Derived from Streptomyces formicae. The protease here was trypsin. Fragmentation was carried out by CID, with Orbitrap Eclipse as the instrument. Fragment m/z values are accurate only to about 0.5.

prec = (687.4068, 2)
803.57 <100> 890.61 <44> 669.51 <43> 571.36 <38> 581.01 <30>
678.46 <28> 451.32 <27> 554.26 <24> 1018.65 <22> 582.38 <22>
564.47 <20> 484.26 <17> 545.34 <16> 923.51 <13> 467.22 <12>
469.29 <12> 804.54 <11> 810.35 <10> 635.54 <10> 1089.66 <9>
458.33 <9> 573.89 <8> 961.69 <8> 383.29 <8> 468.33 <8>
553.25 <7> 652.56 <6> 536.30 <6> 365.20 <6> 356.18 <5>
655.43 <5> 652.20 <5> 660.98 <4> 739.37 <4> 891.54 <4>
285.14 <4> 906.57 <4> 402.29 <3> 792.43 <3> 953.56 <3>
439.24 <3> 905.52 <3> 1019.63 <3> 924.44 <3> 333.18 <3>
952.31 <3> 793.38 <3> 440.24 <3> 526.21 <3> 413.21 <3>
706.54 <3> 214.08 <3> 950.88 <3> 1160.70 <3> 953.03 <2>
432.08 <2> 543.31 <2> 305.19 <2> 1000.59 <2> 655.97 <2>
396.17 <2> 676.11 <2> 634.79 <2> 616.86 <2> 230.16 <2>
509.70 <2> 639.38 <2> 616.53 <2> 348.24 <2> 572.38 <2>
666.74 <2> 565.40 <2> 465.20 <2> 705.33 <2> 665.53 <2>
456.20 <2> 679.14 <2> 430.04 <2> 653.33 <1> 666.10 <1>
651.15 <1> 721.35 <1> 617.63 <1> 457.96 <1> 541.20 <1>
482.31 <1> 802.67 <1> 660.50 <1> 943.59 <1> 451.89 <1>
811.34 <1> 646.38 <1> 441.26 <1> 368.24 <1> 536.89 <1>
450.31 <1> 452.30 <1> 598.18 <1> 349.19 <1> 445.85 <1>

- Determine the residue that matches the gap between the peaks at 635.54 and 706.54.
  They sit 71.00 apart, and that matches alanine (A) (residue mass 71.04).

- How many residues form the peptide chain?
  Residues: 12.

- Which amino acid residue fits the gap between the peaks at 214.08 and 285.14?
  Spacing 71.06 -> alanine (A), residue mass 71.04.

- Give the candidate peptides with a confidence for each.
  1) NVAAGASPAALK[+304.2071] (confident)

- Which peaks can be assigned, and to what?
  803.57 -> y5+, 890.61 -> y6+, 571.36 -> b7+, 581.01 -> y10++, 678.46 -> p-H2O++, 451.32 -> y1+, 554.26 -> b7-NH3+, 1018.65 -> y8+, 564.47 -> y2+, 484.26 -> b6+, 545.34 -> y9++, 923.51 -> b11+, 467.22 -> b6-NH3+, 804.54 -> y5+ M+1, 810.35 -> b10+, 635.54 -> y3+, 1089.66 -> y9+, 961.69 -> y7+, 553.25 -> b7-H2O+, 356.18 -> b4+, 739.37 -> b9+, 891.54 -> y6+ M+1, 285.14 -> b3+, 906.57 -> b11-NH3+, 792.43 -> b10-H2O+, 905.52 -> b11-H2O+, 1019.63 -> y8+ M+1, 924.44 -> b11+ M+1, 413.21 -> b5+, 706.54 -> y4+, 214.08 -> b2+, 1160.70 -> y10+, 543.31 -> a7+, 1000.59 -> y8-H2O+, 396.17 -> b5-NH3+, 572.38 -> b7+ M+1, 565.40 -> y2+ M+1, 811.34 -> b10+ M+1

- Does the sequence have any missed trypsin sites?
  No missed sites.

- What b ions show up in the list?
  b2, b3, b4, b5, b6, b7, b9, b10 and b11.